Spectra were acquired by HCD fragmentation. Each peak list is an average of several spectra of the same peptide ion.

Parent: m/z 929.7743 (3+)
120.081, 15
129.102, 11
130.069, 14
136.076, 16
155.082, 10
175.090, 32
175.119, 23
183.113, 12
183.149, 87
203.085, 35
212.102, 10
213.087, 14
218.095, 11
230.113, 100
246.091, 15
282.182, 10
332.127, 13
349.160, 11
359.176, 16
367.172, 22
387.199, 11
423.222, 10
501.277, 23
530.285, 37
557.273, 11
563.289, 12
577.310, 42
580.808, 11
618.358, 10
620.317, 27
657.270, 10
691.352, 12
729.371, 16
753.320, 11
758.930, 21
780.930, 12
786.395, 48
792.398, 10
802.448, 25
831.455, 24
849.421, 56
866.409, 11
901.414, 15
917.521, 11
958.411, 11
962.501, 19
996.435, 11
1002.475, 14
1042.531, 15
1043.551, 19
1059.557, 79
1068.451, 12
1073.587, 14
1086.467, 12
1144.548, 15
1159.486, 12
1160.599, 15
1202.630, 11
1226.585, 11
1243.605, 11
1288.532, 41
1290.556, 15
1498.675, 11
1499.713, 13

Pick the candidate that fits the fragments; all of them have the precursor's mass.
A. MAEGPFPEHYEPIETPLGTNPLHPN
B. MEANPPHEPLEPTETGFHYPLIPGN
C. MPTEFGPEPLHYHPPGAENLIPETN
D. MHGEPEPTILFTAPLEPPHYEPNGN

Candidate A.

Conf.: confident
Assigned peaks: 230.11 (y2), 1059.56 (y10), 849.42 (y8), 577.31 (y5), 1288.53 (b11), 530.29 (y10(2+)), 203.09 (b2), 175.09 (a2), 367.17 (y3), 1043.55 (y10-NH3+i), 962.50 (y9), 136.08 (immonium Y), 120.08 (immonium F), 1042.53 (y10-NH3), 1160.60 (y11), 213.09 (y2-NH3), 332.13 (b3), 691.35 (y6), 1159.49 (b10), 1498.68 (b13), 753.32 (PEHYEP internal), 349.16 (y3-H2O), 580.81 (y11(2+)), 996.44 (b9), 792.40 (y7), 155.08 (GP internal), 212.10 (y2-H2O)